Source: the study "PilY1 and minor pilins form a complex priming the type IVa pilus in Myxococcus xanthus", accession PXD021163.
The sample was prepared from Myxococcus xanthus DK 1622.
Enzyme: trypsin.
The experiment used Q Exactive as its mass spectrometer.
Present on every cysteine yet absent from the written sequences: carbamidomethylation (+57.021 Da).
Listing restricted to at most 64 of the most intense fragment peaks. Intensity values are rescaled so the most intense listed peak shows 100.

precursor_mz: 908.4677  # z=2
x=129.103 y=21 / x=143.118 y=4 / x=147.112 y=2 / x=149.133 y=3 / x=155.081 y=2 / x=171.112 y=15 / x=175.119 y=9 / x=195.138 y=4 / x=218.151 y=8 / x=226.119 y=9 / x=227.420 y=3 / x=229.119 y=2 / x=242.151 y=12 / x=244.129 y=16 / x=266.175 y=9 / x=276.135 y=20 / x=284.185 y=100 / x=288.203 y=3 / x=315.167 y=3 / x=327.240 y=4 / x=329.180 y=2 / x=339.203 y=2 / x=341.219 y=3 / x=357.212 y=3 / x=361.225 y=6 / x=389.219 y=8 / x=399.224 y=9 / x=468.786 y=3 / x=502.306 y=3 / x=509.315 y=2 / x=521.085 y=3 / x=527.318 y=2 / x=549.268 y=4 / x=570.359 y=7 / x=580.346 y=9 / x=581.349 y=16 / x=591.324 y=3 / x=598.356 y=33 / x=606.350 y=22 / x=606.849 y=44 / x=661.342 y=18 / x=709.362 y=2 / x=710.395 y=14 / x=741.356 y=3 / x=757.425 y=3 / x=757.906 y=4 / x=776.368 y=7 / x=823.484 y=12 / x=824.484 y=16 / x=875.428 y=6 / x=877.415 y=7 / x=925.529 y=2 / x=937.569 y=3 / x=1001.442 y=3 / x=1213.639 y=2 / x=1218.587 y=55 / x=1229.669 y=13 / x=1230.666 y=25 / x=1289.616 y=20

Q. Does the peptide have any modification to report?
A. None.

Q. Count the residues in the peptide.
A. The peptide is 17 residues long.

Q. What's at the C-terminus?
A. Lysine, symbol K.

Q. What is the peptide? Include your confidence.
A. GLIDKAPLMAQEAMEAK 0.99

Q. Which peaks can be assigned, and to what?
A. 129.103 [y1-18]; 143.118 [a2]; 147.112 [y1]; 171.112 [b2]; 218.151 [y2]; 315.167 [int. DKA]; 329.180 [y3-18]; 357.212 [int. IDK]; 399.224 [b4]; 509.315 [b5-18]; 527.318 [b5]; 549.268 [y5]; 570.359 [a6]; 580.346 [b6-18]; 598.356 [b6]; 661.342 [b13-17^2+]; 709.362 [y13^2+]; 877.415 [y8]; 1218.587 [y11]; 1289.616 [y12]